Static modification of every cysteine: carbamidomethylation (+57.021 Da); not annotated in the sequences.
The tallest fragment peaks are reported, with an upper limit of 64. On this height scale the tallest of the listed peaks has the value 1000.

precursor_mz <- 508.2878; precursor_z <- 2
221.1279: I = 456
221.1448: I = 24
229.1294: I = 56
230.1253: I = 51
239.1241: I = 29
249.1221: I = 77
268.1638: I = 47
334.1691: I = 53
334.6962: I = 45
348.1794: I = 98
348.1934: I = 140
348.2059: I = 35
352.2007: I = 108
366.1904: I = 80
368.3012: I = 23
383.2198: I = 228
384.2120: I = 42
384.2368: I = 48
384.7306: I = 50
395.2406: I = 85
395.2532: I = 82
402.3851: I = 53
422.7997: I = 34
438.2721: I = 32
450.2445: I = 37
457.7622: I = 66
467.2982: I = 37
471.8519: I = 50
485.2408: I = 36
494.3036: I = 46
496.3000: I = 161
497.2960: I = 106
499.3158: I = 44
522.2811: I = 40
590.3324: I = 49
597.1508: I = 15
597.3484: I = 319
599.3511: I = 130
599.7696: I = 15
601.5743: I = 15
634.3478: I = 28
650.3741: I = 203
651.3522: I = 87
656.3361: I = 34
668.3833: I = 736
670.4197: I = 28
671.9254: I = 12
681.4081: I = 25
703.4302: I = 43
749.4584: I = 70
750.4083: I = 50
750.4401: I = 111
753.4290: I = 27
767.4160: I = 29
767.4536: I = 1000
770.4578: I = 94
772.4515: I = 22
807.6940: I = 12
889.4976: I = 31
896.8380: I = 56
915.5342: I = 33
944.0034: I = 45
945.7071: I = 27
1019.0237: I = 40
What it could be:
#1 TFVATIHAR (prob. 99%)
Modifications: none
Formula: C46H74N14O12
Monoisotopic mass: 1014.5611 Da
Intensity explained: 65%
Backbone bonds with an ion: 6 of 8
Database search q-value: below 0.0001
Protein match: TonB-dependent receptor (CCNA_00210, A0A0H3C4Q2)
Species: Caulobacter vibrioides
Order taken from the database: H7-R9
Fragment matches:
  221.1279 a2
  229.1294 y2-NH3
  249.1221 b2
  334.6962 y6++
  348.1934 b3
  352.2007 internal TIH
  366.1904 y3-NH3
  383.2198 y3
  384.2368 y7++
  457.7622 y8++
  496.3000 y4
  597.3484 y5
  650.3741 y6-H2O
  651.3522 y6-NH3
  668.3833 y6
  750.4401 y7-NH3
  767.4536 y7

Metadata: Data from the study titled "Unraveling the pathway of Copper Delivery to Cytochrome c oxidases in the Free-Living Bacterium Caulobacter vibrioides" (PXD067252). The sample was sourced from Caulobacter vibrioides NA1000. Recorded for this sample: strain: NA1000; material: whole cells. Digestion enzyme: trypsin. Mass spectrometer used: timsTOF Pro.